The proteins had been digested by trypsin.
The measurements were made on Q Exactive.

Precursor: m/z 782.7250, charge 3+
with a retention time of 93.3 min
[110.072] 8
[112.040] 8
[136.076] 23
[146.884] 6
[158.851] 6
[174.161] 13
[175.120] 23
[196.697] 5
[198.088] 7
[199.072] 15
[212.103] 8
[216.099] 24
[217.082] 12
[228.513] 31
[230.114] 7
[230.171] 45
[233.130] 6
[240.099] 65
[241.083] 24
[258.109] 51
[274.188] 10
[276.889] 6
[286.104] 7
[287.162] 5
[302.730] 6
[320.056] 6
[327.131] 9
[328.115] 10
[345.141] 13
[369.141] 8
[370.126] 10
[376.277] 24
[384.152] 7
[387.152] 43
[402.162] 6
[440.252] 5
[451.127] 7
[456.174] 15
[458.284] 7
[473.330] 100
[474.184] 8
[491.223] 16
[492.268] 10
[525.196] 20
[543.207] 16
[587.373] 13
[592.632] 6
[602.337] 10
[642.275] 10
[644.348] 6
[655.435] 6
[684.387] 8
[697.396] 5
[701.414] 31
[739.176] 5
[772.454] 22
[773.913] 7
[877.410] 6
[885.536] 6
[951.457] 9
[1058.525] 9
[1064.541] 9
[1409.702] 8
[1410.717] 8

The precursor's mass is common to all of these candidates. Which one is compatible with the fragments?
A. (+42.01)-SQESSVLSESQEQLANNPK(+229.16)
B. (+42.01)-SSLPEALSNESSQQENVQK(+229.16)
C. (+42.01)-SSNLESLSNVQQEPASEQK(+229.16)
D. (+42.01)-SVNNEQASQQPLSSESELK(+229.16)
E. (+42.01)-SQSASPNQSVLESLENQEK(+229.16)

Candidate A, (+42.01)-SQESSVLSESQEQLANNPK(+229.16). Matches (b and y ions) = 9 for A, 2 for B, 2 for C, 1 for D and 3 for E.

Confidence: 99%
Matched peaks: int(SQ-H2O) 198.088 | int(ES-H2O) 199.072 | int(NP) 212.103 | int(SQ) 216.099 | int(ES) 217.082 | a2+ 230.114 | whole tag 230.171 | b2-H2O+ 240.099 | b2-NH3+ 241.083 | b2+ 258.109 | int(QES-H2O) 327.131 | int(QES) 345.141 | b3-H2O+ 369.141 | b3-NH3+ 370.126 | y1+ 376.277 | b3+ 387.152 | b4-H2O+ 456.174 | y2+ 473.330 | b4+ 474.184 | b5-H2O+ 543.207 | y3+ 587.373 | b6-H2O+ 642.275 | y4-NH3+ 684.387 | y4+ 701.414 | y5+ 772.454 | y6+ 885.536